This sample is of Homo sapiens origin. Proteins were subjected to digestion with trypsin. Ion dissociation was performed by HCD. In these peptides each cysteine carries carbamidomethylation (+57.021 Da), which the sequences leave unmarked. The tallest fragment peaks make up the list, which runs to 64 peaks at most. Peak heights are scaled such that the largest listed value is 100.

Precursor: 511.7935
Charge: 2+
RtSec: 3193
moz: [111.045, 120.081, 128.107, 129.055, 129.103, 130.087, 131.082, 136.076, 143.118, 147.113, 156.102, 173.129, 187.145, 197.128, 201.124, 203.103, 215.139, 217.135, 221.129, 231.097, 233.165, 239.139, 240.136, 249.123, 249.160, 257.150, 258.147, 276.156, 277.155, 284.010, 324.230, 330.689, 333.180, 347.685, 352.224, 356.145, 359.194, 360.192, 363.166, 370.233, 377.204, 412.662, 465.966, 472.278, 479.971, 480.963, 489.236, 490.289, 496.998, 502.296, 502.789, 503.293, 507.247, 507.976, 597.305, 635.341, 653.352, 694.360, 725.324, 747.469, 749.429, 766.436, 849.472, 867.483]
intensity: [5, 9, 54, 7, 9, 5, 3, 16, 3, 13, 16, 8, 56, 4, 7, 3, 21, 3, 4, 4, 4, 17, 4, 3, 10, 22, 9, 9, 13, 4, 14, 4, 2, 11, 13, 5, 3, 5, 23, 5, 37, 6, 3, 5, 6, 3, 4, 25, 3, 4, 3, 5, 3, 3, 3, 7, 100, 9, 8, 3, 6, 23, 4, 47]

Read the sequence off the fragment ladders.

With m/z 511.7935 and charge 2+, the precursor has a neutral mass of 1021.572 Da.

y series, read from the C-terminus, beginning at water plus a proton (19.018):
y1 147.113: +128.095 = K
y2 276.156: +129.043 = E
y3 377.204: +101.048 = T
y4 490.289: +113.085 = L/I
y5 653.352: +163.063 = Y
y6 766.436: +113.084 = L/I
y7 867.483: +101.047 = T
What remains between the final y ion and the whole peptide (MH+)? 155.10 = L/I with the terminal +42.01

b ladder, starting at 1.007 for a proton, read from the N-terminus:
b1 156.102: +155.095 = L/I with the terminal +42.01
b2 257.150: +101.048 = T
b3 370.233: +113.083 = L/I

The matching peptide is (+42.01)-ITLYLTEK; 1021.570 Da is its calculated mass. The steps do not tell L from I, so the letters chosen there are not shown by the ladders.

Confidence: 99%
Interpreted peaks:
128.107	a1
129.103	y1-H2O
130.087	y1-NH3
136.076	immonium Y
147.113	y1
156.102	b1
187.145	int(TL-CO)
197.128	int(TL-H2O)
203.103	int(TE-CO)
215.139	int(TL)
231.097	int(TE)
239.139	b2-H2O
249.160	int(LY-CO)
257.150	b2
258.147	y2-H2O
276.156	y2
277.155	int(LY)
352.224	b3-H2O
359.194	y3-H2O
370.233	b3
377.204	y3
472.278	y4-H2O
490.289	y4
502.789	prec-H2O++
507.247	int(YLTE)
635.341	y5-H2O
653.352	y5
766.436	y6
849.472	y7-H2O
867.483	y7